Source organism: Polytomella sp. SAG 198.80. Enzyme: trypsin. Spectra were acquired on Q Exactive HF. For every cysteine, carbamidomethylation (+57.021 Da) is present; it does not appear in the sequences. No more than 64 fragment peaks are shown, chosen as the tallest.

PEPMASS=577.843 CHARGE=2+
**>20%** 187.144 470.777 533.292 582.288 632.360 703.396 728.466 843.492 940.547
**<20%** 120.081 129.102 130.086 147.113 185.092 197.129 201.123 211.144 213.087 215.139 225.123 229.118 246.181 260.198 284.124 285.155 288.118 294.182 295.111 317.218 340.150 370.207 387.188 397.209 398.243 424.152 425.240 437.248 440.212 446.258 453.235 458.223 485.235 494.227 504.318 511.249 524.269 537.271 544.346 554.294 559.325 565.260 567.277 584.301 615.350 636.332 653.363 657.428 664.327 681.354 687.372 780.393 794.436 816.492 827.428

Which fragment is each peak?
y(1) 147.11
y(2) 260.20
y(5) 544.35
y(6) 657.43
y(7) 728.47
y(8) 843.49
y(9) 940.55
y(9)^2 470.78
b(2) 215.14
y(1)-H2O 129.10
y(1)-NH3 130.09
b(2)-H2O 197.13
b(3)-H2O 294.18
a(2) 187.14
PD-CO internal 185.09
LP internal 211.14
PD internal 213.09
PDA internal 284.12
NAV internal 285.16
ALNA internal 370.21
LPDA internal 397.21
LNAV internal 398.24
PDALN internal 511.25
PDALNA internal 582.29

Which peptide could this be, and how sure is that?
TLPDALNAVLK
Chance of being right: 0.99

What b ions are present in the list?
b2.